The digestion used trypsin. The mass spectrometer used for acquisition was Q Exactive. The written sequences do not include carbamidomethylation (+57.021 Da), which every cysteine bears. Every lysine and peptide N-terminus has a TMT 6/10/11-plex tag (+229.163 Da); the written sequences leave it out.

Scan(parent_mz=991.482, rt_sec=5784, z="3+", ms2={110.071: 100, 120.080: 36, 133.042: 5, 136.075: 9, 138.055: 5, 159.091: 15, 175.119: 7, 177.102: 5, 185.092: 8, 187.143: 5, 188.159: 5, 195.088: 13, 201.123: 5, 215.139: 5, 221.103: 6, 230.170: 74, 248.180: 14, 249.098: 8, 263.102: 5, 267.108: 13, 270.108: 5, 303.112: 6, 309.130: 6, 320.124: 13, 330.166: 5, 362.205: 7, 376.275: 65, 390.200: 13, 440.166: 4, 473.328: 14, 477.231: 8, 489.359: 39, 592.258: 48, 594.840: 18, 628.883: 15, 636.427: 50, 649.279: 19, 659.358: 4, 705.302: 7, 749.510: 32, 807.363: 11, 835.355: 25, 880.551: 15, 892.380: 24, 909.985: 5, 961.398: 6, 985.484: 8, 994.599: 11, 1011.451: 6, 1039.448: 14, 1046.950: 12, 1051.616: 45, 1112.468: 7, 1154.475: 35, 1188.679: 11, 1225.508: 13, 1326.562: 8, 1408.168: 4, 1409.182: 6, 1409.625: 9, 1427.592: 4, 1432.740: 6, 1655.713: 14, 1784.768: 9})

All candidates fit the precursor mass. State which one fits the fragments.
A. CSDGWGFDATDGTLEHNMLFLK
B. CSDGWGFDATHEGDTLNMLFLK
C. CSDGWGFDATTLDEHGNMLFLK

C, that is, CSDGWGFDATTLDEHGNMLFLK.

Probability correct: 99%
Ion assignments:
| m/z | ion |
|---|---|
| 376.275 | y(1) |
| 489.359 | y(2) |
| 636.427 | y(3) |
| 749.510 | y(4) |
| 880.551 | y(5) |
| 994.599 | y(6) |
| 1051.616 | y(7) |
| 1188.679 | y(8) |
| 594.840 | y(8)++ |
| 659.358 | y(9)++ |
| 1432.740 | y(10) |
| 909.985 | y(14)++ |
| 390.200 | b(1) |
| 477.231 | b(2) |
| 592.258 | b(3) |
| 649.279 | b(4) |
| 835.355 | b(5) |
| 892.380 | b(6) |
| 1039.448 | b(7) |
| 1154.475 | b(8) |
| 1225.508 | b(9) |
| 1326.562 | b(10) |
| 1427.592 | b(11) |
| 1655.713 | b(13) |
| 1784.768 | b(14) |
| 1046.950 | b(17)++ |
| 1112.468 | b(18)++ |
| 362.205 | a(1) |
| 807.363 | a(5) |
| 1011.451 | a(7) |
| 985.484 | p-H2O+++ |
| 187.143 | int(TL-CO) |
| 195.088 | int(HG) |
| 215.139 | int(TL) |
| 249.098 | int(EH-H2O) |
| 263.102 | int(FD) |
| 267.108 | int(EH) |
| 303.112 | int(GNM) |
| 309.130 | int(HGN) |
| 320.124 | int(GFD) |
| 330.166 | int(TLD) |
| 110.071 | Imm-H |
| 120.080 | Imm-F |
| 133.042 | Imm-C(cam) |
| 159.091 | Imm-W |
| 230.170 | whole tag |